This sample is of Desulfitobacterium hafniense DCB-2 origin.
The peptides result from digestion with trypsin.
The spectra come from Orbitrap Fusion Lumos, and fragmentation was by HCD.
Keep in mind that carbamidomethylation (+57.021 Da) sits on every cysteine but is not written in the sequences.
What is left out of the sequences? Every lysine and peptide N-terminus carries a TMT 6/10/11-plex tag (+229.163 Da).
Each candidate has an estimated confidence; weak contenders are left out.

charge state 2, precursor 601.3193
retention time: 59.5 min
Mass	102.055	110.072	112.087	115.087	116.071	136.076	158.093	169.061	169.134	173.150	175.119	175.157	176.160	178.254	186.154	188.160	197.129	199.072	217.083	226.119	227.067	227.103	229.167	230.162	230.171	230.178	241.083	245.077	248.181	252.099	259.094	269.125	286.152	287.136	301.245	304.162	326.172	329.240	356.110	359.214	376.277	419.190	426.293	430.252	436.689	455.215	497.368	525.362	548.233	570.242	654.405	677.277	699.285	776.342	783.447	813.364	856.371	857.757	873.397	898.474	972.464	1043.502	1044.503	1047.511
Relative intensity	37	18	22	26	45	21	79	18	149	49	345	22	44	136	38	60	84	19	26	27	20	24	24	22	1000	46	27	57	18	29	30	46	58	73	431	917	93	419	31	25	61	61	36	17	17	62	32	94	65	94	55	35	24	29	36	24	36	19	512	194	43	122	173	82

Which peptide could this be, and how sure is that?
VPVEEDER, probability 99%

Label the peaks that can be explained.
immonium E	102.055
immonium R-NH3	112.087
y1-NH3	158.093
internal PV-CO	169.134
y1	175.119
internal PV	197.129
internal ED-CO	217.083
internal ED-H2O	227.067
cleaved tag	230.171
internal EE-H2O	241.083
internal ED	245.077
internal EE	259.094
y2-H2O	286.152
y2-NH3	287.136
a1	301.245
y2	304.162
internal PVE	326.172
b1	329.240
y3	419.190
b2	426.293
internal PVEE	455.215
a3	497.368
b3	525.362
y4	548.233
internal PVEED	570.242
b4	654.405
y5	677.277
internal PVEEDE	699.285
y6	776.342
b5	783.447
y7-NH3	856.371
y7	873.397
b6	898.474

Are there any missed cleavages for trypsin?
Zero.